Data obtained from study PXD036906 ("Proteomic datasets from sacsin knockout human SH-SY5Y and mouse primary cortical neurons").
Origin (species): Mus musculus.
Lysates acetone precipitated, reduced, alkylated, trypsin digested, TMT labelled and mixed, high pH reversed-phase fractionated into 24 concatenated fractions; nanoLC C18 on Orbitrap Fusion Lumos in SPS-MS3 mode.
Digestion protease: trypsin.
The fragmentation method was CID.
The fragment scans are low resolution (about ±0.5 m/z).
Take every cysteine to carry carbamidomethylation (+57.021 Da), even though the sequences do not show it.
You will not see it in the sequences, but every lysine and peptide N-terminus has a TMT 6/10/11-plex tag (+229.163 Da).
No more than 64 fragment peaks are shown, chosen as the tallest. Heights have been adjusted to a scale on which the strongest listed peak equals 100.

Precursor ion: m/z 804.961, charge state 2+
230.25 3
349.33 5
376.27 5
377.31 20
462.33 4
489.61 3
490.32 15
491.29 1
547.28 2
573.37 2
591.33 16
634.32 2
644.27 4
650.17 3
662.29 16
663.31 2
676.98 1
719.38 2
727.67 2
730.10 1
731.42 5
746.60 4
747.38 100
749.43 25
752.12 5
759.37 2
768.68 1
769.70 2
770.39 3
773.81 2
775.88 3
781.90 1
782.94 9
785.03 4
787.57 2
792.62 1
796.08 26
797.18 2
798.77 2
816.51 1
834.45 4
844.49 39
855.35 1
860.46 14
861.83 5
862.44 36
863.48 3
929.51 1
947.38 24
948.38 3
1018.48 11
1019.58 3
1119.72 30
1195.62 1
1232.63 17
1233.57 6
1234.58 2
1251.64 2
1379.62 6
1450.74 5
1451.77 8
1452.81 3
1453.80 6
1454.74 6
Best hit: FITASLPCNK
P(correct): 99%
Runners-up: nothing close
Chemical formula: C67[13C]8H123N15[15N]2O19S
Calculated monoisotopic mass: 1607.9111 Da
Bond coverage: 6 of 9
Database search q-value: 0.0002
Protein match: Receptor-type tyrosine-protein phosphatase S (Ptprs, B0V2N1)
Residues: 1656-1665
Neutral mass: 1607.907 Da
Ion assignments: y4+ (747.38), b6-H2O+ (844.49), b6+ (862.44), y8+ or b8+ (1119.72), precursor-H2O++ (796.08), b5+ (749.43), y6+ (947.38), b1+ (377.31), y9+ (1232.63), b4+ (662.29), b3+ (591.33), y2+ or b2+ (490.32), y5+ (860.46), y7+ (1018.48), b5-H2O+ (731.42), y1+ (376.27), a1+ (349.33), a2+ (462.33), a6+ (834.45), b4-H2O+ (644.27), b6+ iso1 (863.48), y7+ iso1 (1019.58), y6+ iso1 (948.38), b3-H2O+ (573.37), b4+ iso1 (663.31), y6-H2O+ (929.51)